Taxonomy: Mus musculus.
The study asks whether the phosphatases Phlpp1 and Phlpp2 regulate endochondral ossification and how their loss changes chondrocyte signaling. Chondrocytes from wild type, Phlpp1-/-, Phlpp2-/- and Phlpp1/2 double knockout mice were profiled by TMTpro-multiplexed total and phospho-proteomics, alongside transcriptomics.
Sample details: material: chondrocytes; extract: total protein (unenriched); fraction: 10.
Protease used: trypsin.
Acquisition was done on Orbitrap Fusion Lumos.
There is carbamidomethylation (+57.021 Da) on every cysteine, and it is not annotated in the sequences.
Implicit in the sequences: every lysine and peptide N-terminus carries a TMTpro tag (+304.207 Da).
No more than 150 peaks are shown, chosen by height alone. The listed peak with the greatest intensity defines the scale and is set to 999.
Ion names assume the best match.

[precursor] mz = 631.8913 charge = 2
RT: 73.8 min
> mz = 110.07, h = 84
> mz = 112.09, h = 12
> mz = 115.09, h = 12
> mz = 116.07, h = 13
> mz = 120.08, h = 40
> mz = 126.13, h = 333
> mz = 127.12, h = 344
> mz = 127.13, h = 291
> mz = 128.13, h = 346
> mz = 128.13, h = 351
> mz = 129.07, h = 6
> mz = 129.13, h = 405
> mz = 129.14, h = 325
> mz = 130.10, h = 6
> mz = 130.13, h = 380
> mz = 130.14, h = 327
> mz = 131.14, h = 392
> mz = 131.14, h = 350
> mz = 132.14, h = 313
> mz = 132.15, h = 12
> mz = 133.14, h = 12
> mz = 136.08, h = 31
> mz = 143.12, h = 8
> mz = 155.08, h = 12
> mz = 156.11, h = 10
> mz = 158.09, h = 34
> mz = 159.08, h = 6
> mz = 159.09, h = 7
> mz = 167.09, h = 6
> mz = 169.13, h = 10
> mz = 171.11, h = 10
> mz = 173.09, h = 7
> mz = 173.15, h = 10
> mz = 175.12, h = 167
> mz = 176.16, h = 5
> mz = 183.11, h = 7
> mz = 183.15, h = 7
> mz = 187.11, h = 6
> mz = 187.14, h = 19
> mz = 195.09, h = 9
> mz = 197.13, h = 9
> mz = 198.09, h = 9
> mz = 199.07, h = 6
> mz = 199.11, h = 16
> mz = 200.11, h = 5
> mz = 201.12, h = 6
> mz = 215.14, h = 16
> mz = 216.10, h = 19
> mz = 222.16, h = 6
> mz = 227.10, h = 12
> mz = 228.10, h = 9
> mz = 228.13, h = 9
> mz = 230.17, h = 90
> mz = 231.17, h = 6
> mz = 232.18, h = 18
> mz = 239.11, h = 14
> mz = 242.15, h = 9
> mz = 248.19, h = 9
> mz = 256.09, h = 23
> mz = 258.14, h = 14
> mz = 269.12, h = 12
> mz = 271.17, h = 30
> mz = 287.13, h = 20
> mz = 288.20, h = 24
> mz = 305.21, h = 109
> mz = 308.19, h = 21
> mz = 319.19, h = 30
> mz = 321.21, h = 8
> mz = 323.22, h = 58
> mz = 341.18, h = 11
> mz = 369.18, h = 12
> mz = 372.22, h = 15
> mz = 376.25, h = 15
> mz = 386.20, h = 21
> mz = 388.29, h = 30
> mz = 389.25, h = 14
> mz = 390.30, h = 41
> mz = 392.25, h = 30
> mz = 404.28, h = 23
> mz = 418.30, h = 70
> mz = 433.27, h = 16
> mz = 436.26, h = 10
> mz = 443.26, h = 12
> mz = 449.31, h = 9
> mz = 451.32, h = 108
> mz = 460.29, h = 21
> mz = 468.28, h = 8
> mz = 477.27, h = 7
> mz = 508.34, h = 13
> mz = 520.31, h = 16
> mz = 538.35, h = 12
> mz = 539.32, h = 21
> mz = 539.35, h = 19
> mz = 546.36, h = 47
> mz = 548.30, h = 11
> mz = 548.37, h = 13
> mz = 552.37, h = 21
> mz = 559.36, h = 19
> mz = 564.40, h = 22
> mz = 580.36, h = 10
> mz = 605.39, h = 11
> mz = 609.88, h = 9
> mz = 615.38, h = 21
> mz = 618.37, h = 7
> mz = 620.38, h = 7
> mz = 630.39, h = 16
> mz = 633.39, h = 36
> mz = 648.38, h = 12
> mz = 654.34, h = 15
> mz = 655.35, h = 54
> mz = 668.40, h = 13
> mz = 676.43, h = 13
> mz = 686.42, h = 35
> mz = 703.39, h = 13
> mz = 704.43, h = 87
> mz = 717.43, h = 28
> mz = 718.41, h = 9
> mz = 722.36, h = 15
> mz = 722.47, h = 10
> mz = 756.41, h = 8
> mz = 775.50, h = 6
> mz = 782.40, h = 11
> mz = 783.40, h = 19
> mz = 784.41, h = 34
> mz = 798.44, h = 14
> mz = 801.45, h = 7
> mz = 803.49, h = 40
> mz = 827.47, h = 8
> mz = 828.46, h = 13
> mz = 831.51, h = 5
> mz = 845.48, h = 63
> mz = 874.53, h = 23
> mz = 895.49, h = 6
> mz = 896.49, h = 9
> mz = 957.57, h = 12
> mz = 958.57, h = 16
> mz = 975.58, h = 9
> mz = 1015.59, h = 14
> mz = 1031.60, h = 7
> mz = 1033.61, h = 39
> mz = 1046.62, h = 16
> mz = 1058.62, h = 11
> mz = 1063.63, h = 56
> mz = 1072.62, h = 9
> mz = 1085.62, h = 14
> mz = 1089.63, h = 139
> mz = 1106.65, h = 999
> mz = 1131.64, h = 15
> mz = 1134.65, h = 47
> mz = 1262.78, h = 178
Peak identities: y1 +R = 175.12, y2 +L = 288.20, y3 +T = 389.25, y4 +A = 460.29, y5 +V = 559.36, y7 +SA = 717.43, y8 +Q = 845.48, b1 +I = 418.30, b2 +Q = 546.36, b4 +SA = 704.43, b5 +V = 803.49, b6 +A = 874.53, b7 +T = 975.58, y1-NH3 = 158.09, y2-NH3 = 271.17, y3-NH3 = 372.22, y4-NH3 = 443.26, y8-H2O = 827.47, y8-NH3 = 828.46, b3-H2O = 615.38, b4-H2O = 686.42, b7-H2O = 957.57, a1 = 390.30, a3 = 605.39, a4 = 676.43, a5 = 775.50, parent = 1262.78, internal AVA = 242.15, internal SAV = 258.14, internal QSA-H2O = 269.12, internal QSA = 287.13, internal QSAV = 386.20, immonium R-NH3 = 112.09, whole tag = 305.21, tag reporter = 126.13, tag reporter = 127.12, tag reporter = 127.13, tag reporter = 128.13, tag reporter = 128.13, tag reporter = 129.13, tag reporter = 129.14, tag reporter = 130.13, tag reporter = 130.14, tag reporter = 131.14, tag reporter = 131.14, tag reporter = 132.14, tag reporter = 132.15, tag reporter = 133.14
ID: IQSAVATLR
Probability correct: 99%
Lower-ranked matches: none in contention
Chemical formula: C49[13C]7H100N14[15N]2O16; Monoisotopic mass: 1261.7679 Da; Matched intensity: 65%; Cleavages seen: 7 of 8; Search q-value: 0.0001; From protein: Serine hydroxymethyltransferase, cytosolic (Shmt1, P50431); Order not shown by the fragments: S3-A4